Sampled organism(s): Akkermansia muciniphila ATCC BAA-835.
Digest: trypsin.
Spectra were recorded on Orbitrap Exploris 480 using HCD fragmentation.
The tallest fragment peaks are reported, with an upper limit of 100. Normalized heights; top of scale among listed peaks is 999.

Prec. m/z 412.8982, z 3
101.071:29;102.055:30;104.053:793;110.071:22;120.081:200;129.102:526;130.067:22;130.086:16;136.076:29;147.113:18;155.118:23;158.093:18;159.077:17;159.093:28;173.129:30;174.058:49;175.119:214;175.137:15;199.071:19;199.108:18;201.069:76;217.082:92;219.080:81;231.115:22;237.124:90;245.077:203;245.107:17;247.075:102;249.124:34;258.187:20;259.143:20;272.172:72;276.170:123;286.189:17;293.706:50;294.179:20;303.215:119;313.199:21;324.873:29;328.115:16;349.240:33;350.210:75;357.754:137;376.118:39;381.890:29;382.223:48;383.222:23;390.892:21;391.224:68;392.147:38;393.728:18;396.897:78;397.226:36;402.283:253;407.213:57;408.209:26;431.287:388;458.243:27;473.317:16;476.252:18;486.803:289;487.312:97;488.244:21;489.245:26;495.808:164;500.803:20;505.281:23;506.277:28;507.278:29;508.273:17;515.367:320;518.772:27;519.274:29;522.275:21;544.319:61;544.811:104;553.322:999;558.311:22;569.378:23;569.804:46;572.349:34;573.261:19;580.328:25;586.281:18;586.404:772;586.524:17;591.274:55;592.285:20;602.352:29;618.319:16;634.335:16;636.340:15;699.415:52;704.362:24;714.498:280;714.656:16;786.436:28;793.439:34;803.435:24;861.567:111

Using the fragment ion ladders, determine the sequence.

The precursor, m/z 412.8982 with charge state 3+, has neutral mass 1235.673 Da.

y ions, from the C-terminus, starting at water plus a proton (19.018):
y1 175.119: +156.101 = R
y2 303.215: +128.096 = K
y3 402.283: +99.068 = V
y4 515.367: +113.084 = L/I
y5 586.404: +71.037 = A
y6 714.498: +128.094 = K
y7 861.567: +147.069 = F
Delta (MH+ - last y): 375.11 = a gap, left open

The b series goes from the N-terminus, and its starting value is a proton (1.007):
b2 247.075: +246.068 = perhaps D + M (order unknown)
b3 376.118: +129.043 = E

That gives [246.068]EFKALVKR; these steps do not settle the rest. Read L as L or I.

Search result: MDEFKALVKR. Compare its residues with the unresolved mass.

246.068 = MD (calculated 246.067)
The whole peptide comes to 1235.670 Da, against 1235.673 measured.

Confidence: firm
Peak identities:
102.055 immonium E
104.053 immonium M
120.081 immonium F
158.093 y1-NH3
175.119 y1
217.082 int. DE-CO
219.080 a2
245.077 int. DE
247.075 b2
258.187 y4++
276.170 int. FK
286.189 y2-NH3
293.706 y5++
303.215 y2
349.240 y6-NH3++
357.754 y6++
376.118 b3
392.147 int. DEF
402.283 y3
431.287 y7++
476.252 int. EFKA
486.803 y8-H2O++
495.808 y8++
515.367 y4
544.319 y9-H2O++
544.811 y9-NH3++
553.322 y9++
569.378 y5-NH3
586.404 y5
714.498 y6
861.567 y7